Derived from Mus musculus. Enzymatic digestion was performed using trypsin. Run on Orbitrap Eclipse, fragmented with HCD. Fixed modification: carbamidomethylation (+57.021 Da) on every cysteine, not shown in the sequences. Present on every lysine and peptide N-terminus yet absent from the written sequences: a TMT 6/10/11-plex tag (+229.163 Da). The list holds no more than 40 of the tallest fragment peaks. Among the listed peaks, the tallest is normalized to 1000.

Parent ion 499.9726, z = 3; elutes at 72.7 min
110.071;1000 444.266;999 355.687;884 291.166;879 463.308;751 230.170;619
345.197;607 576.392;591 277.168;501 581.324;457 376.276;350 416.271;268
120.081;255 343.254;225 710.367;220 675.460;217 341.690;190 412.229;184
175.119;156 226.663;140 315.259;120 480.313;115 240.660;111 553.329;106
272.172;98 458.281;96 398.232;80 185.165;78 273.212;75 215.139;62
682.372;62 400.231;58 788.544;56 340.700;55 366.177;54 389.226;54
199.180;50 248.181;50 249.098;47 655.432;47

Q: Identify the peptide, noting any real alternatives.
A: DVHELVLSK
Estimated probability: 0.99

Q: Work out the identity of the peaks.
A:
110.071  H immonium
444.266  b2
355.687  b4 2+
291.166  b3 2+
463.308  y2
230.170  intact tag
345.197  b1
576.392  y3
581.324  b3
376.276  y1
416.271  a2
710.367  b4
675.460  y4
412.229  b5 2+
553.329  a3
682.372  a4
788.544  y5
366.177  int(VHE)